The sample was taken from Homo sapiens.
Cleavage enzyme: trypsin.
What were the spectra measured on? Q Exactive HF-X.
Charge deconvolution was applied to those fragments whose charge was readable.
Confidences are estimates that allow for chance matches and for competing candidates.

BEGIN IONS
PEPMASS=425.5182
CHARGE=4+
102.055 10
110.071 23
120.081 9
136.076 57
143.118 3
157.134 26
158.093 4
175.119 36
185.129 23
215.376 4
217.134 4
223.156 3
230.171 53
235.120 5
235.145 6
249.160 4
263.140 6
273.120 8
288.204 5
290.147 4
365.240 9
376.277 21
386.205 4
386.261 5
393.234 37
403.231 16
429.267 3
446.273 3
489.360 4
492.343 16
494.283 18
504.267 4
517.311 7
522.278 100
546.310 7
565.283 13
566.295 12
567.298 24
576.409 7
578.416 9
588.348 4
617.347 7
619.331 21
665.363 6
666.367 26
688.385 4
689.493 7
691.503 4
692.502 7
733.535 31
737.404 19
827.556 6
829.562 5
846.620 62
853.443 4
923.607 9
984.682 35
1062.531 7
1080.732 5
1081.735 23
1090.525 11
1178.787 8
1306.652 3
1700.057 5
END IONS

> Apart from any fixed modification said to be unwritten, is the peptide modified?
Yes, the peptide carries a TMT 6/10/11-plex tag on the N-terminus, a TMT 6/10/11-plex tag on K7 and a TMT 6/10/11-plex tag on K8.

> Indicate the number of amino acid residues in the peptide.
The peptide is 8 residues long.

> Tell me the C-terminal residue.
The residue is lysine (K).

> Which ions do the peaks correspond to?
y1 +K[TMT6plex] 376.277 | y2 +K[TMT6plex] 733.535 | y3 +I 846.620 | y4 2+ +H 492.343 | y5 +P 1080.732 | b1 +[TMT6plex]-Y 393.234 | b2 +E 522.278 | b3 +P 619.331 | b5 +PH 853.443 | b2-H2O 504.267 | a1 365.240 | a2 494.283 | PH internal 235.120 | imm(E) 102.055 | imm(H) 110.071 | imm(Y) 136.076 | whole tag 230.171

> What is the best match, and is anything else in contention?
[TMT6plex]-YEPPHIK[TMT6plex]K[TMT6plex] - 0.99

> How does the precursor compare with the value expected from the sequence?
Calculated m/z 425.5182 implies an error of 0.0 ppm.

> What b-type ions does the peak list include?
b1, b2, b3 and b5.